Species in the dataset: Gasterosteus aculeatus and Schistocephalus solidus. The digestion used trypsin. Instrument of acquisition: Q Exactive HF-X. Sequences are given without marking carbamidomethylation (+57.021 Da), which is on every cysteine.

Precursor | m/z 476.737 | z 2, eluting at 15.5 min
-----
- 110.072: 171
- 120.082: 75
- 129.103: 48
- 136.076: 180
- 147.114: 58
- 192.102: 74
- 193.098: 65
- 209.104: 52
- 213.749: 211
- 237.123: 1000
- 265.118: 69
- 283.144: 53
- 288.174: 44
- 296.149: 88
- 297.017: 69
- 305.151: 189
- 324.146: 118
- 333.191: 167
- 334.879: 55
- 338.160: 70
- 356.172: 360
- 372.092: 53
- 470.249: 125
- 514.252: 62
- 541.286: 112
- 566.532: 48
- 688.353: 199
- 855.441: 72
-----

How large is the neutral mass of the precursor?
(m/z − 1.00728) × 2 = 951.459 Da.

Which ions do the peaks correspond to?
147.114	y1 +K
333.191	y2 +W
470.249	y3 +H
541.286	y4 +A
688.353	y5 +F
265.118	b2 +TY
129.103	y1-H2O
237.123	a2
209.104	int AH
296.149	int HW-CO
324.146	int HW
356.172	int FAH
110.072	imm H
120.082	imm F
136.076	imm Y

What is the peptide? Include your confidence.
- TYFAHWK 98%

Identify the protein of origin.
Globin domain-containing protein (A0AAQ4QMF8, Gasterosteus aculeatus), residues 42 to 48 (shared; other genes: 1).

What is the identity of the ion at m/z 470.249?
Ion y3 is the peak at m/z 470.249: the last 3 residues (HWK), charge 1+.

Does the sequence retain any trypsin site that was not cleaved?
Count: 0.

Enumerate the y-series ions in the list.
y1, y2, y3, y4 and y5.